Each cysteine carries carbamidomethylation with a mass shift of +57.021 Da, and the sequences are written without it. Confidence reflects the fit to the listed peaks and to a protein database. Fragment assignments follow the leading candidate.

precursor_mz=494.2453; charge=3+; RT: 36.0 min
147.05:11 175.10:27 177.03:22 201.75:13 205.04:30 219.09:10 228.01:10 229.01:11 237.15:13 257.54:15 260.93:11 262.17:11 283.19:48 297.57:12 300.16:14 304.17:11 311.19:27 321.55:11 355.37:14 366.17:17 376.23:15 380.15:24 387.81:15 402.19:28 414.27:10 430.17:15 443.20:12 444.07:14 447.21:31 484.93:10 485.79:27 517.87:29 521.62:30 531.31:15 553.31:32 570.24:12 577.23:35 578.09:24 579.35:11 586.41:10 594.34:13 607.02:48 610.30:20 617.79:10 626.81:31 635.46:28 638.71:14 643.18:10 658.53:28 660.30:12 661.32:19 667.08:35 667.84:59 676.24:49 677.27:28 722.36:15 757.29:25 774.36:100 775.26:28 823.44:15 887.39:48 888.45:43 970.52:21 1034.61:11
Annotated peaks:
* 175.10 = y1 +R
* 402.19 = y3 +VK
* 201.75 = y3^2
* 531.31 = y4 +E
* 660.30 = y5 +E
* 774.36 = y6 +N
* 387.81 = y6^2
* 887.39 = y7 +I
* 1034.61 = y8 +M(+15.99)
* 517.87 = y8^2
* 553.31 = y9^2 +A
* 610.30 = y10^2 +N
* 638.71 = y11^2 +G
* 667.08 = y12^2 +G
* 205.04 = b2 +FG
* 262.17 = b3 +G
* 376.23 = b4 +N
* 447.21 = b5 +A
* 297.57 = b6^2 +M(+15.99)
* 757.29 = y6-NH3
* 430.17 = b5-NH3
* 177.03 = a2
* 775.26 = y6 M+1
Potential peptides: {"FGGNAM(+15.99)INEEVKR": "secure, 99%"}
Mods: oxidation on M6 | Molecular formula: C62H101N19O21S | Calculated mass: 1479.7140 Da | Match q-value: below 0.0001 | Measured neutral mass: 1479.714 Da

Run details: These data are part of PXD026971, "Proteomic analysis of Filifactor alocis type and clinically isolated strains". The sample originates from Filifactor alocis. Plate-grown cells (FAA, anaerobic, 3 days) suspended in PBS, digested with PreOmics iST kit; nano-LC C18 (EASY-Spray) 110 min gradient, Orbitrap Fusion DDA, HCD ion trap MS/MS; pooled reference sample for Progenesis label-free quantification. Sample conditions: material: cells; medium: fastidious anaerobe agar; time: 3 days; extract: tryptic digest (PreOmics iST). Protease for the digest: trypsin. Which instrument and fragmentation? Orbitrap Fusion and HCD. Low-resolution MS/MS; allow 0.5 m/z on fragment masses.